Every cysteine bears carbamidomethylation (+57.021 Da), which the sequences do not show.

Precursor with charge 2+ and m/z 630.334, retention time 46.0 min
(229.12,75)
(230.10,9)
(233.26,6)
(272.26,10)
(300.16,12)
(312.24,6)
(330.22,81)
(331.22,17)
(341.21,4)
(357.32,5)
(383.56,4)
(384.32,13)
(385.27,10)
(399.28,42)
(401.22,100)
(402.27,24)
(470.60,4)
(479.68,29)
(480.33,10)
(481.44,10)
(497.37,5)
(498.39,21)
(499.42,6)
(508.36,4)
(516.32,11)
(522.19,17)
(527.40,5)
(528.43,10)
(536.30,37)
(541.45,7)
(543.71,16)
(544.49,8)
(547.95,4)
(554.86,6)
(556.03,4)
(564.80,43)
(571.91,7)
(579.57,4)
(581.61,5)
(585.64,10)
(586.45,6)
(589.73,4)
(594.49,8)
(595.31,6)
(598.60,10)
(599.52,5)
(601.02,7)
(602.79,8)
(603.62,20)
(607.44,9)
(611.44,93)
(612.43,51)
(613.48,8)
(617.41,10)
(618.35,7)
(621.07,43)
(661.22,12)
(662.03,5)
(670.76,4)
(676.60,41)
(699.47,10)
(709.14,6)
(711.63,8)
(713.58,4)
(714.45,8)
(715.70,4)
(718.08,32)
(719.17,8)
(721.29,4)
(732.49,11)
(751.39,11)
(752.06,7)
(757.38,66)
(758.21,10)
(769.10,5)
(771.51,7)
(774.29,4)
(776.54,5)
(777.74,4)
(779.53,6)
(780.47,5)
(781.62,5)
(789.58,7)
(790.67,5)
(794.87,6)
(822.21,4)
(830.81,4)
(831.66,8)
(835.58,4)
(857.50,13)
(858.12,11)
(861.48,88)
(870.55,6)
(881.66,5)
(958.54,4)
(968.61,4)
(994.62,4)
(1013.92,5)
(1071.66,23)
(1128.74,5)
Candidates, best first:
  AIRDEFEPIGL (99%)
Mods: none
Calculated mass: 1258.6558 Da
Matched intensity: 21%
Backbone bonds with an ion: 6 of 10
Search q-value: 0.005
Protein match: Protein hit (hit, O07513)
Identified fragments: {"y4": 399.28, "y5": 528.43, "b3": 341.21, "b6": 732.49, "b7": 861.48, "b8": 958.54, "b9": 1071.66, "b9(2+)": 536.30, "b10": 1128.74, "b10(2+)": 564.80, "b6-H2O": 714.45, "p-H2O(2+)": 621.07}

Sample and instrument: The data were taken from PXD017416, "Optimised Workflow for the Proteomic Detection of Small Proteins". Derived from Bacillus subtilis subsp. subtilis str. 168. Sample details: strain: 168 trp+; material: cells (intracellular proteins); extract: Lys-C digest; method: LTQ Orbitrap Elite, CID. Fragmentation method: CID. Fragment m/z values are accurate only to about 0.5.